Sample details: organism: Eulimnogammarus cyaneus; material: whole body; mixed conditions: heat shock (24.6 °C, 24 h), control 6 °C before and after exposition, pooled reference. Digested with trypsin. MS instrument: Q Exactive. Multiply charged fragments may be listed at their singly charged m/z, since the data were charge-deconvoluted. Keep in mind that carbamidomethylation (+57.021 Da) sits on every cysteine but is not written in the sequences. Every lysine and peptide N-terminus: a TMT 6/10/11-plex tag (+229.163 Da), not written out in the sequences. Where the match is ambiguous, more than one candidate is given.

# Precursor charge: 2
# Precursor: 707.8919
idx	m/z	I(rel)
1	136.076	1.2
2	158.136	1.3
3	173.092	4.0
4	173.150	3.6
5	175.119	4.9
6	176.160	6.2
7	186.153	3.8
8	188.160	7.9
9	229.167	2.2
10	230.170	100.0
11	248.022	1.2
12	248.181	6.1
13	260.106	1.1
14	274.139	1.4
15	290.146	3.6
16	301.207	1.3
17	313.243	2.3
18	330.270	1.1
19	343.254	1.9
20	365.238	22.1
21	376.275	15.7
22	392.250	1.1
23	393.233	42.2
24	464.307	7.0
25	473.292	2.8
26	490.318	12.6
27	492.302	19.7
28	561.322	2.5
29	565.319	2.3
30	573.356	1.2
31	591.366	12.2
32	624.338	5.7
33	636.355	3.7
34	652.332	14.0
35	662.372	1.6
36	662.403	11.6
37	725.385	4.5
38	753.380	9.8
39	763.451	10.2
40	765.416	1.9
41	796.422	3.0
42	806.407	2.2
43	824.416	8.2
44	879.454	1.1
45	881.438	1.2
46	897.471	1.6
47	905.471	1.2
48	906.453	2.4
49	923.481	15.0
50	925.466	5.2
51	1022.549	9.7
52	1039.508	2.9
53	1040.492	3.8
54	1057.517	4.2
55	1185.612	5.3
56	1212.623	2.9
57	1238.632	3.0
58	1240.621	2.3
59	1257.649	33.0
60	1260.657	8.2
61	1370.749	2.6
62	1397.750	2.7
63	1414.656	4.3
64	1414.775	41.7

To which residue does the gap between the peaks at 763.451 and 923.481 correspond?
The distance between the peaks is 160.030, which fits the residue mass of cysteine (C) with carbamidomethylation, 160.031.

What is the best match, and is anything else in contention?
1) YVCTATNK: very strong, 99%

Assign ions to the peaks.
y1 +K 376.28, y2 +N 490.32, y3 +T 591.37, y4 +A 662.40, y5 +T 763.45, y6 +C 923.48, y7 +V 1022.55, b1 +Y 393.23, b2 +V 492.30, b3 +C 652.33, b4 +T 753.38, b5 +A 824.42, b6 +T 925.47, b7 +N 1039.51, y2-NH3 473.29, y3-H2O 573.36, y6-H2O 905.47, y6-NH3 906.45, b5-H2O 806.41, a1 365.24, a2 464.31, a3 624.34, a4 725.39, a5 796.42, a6 897.47, precursor 1414.78, TA internal 173.09, VC internal 260.11, TAT internal 274.14, imm. Y 136.08, intact tag 230.17

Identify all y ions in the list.
y1, y2, y3, y4, y5, y6 and y7.

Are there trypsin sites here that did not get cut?
No site was missed.